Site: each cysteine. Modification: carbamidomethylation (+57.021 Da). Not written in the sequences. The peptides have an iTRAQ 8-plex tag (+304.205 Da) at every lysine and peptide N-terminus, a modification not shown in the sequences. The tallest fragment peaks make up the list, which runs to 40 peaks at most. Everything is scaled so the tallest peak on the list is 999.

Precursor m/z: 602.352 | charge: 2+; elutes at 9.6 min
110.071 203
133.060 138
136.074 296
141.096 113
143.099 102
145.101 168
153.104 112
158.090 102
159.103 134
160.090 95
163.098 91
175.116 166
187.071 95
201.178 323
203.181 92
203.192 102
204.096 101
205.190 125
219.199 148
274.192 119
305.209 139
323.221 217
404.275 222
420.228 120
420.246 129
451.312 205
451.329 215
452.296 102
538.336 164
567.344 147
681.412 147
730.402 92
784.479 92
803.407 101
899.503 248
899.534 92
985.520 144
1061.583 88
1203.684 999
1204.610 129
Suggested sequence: DTQPGLLR
Conf.: fairly high
Lower-ranked matches: none found
Modifications: only the fixed ones; Chemical formula: C45[13C]7H90N15[15N]O16; Monoisotopic mass: 1202.6926 Da; Intensity explained: 11%; Cleavages seen: 3 of 7
Peak assignments:
110.071 203 n/a
133.060 138 n/a
136.074 296 n/a
141.096 113 n/a
143.099 102 n/a
145.101 168 n/a
153.104 112 n/a
158.090 102 y1-NH3
159.103 134 n/a
160.090 95 n/a
163.098 91 n/a
175.116 166 y1
187.071 95 n/a
201.178 323 n/a
203.181 92 n/a
203.192 102 n/a
204.096 101 n/a
205.190 125 n/a
219.199 148 n/a
274.192 119 n/a
305.209 139 n/a
323.221 217 n/a
404.275 222 n/a
420.228 120 n/a
420.246 129 b1
451.312 205 n/a
451.329 215 n/a
452.296 102 n/a
538.336 164 y5-NH3
567.344 147 n/a
681.412 147 n/a
730.402 92 n/a
784.479 92 y7
803.407 101 b5
899.503 248 n/a
899.534 92 n/a
985.520 144 n/a
1061.583 88 n/a
1203.684 999 n/a
1204.610 129 n/a

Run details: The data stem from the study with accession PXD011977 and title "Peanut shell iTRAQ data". Source species: Arachis hypogaea. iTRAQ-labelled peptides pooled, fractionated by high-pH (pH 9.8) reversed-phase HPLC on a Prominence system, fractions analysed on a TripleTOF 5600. The sample: run type: fraction series; material: shell; extract: high-pH reversed-phase peptide fraction; itraq channels: mixed treatment conditions. Proteolysis was carried out with trypsin. Recorded on TripleTOF 5600.